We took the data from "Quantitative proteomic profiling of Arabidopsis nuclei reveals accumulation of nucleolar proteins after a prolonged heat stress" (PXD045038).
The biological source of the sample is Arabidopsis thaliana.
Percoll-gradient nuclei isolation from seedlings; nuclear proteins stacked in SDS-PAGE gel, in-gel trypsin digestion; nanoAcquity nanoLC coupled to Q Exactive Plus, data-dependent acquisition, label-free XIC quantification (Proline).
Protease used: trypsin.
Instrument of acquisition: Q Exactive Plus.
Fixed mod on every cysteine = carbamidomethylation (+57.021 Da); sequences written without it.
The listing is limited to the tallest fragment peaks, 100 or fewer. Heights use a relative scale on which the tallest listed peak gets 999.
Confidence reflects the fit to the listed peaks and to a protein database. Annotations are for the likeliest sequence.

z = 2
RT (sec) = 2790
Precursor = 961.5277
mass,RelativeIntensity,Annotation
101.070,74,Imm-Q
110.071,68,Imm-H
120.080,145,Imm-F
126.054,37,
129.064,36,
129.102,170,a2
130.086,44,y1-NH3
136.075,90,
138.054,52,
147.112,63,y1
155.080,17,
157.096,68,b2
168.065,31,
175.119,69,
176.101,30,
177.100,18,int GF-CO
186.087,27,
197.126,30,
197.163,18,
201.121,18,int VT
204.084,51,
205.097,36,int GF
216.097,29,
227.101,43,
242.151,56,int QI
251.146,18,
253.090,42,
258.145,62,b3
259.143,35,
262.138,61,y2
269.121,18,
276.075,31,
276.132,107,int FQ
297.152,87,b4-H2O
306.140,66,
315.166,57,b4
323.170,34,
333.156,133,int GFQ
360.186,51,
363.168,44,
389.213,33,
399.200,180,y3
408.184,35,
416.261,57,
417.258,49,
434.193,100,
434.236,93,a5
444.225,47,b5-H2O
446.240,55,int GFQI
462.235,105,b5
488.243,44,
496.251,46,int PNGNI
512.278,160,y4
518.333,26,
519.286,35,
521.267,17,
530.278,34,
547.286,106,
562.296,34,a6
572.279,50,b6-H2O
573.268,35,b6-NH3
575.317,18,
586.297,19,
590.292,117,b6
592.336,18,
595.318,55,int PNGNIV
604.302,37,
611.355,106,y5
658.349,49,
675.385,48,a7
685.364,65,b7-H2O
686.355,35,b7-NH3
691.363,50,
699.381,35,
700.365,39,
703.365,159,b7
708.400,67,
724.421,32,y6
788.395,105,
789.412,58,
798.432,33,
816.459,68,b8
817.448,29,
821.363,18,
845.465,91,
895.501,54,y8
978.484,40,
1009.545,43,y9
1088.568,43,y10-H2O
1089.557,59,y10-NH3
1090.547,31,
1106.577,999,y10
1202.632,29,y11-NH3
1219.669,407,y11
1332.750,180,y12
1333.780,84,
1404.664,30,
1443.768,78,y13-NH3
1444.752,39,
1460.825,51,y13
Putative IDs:
1) GVTGFQILPNGNIVLHDK [almost certain]
Formula: C87H140N24O25
Calculated mass: 1921.0421 Da
Share of listed intensity explained: 67%
Backbone bonds with an ion: 15 of 17
Neutral mass: 1921.041 Da
Residues whose order the peaks leave open: G1-V2, G11-N12